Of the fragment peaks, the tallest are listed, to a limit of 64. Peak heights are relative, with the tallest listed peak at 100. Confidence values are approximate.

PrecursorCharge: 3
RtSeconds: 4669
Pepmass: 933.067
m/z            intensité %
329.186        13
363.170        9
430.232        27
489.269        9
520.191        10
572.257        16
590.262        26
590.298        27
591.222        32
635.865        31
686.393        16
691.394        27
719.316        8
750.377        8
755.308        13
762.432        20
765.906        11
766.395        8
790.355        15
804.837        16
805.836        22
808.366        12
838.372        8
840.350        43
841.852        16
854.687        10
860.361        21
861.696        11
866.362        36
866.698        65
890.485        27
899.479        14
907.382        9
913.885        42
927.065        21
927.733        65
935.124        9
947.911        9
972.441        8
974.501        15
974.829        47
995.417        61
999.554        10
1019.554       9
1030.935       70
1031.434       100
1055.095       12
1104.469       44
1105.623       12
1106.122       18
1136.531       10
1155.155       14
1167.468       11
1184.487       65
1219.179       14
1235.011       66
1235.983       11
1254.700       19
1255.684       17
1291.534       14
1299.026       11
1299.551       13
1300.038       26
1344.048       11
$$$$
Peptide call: SIQTC[Carbamidomethyl]FAYFANDFDDDHGGFGTSPK
Match confidence: 90%
Calculated mass: 2796.1762 Da
Explained intensity: 52%
Neutral mass: 2796.179 Da
Cleavage: one end was not made by the enzyme
Order taken from the database: S1-I2, N11-H17, G18-F20, G21-K25
Fragment assignments:
489.269	y5
750.377	y8
804.837	y15^2
840.350	y16^2
913.885	y17^2
995.417	y18^2
1030.935	y19^2
1104.469	y20^2
1184.487	y21^2
1235.011	y22^2
1299.026	y23^2
866.362	y23^3
329.186	b3
430.232	b4
590.262	b5
808.366	b7
572.257	b5-H2O
719.316	b6-H2O
790.355	b7-H2O
927.065	parent-H2O^3
866.698	y23^3 iso1
1031.434	y19^2 iso1

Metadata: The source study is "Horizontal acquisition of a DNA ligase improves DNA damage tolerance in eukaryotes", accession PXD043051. The sample analysed here came from Adineta vaga. Sample details: material: whole animal soluble protein extract. Proteins were digested with trypsin. The instrument used was timsTOF Pro.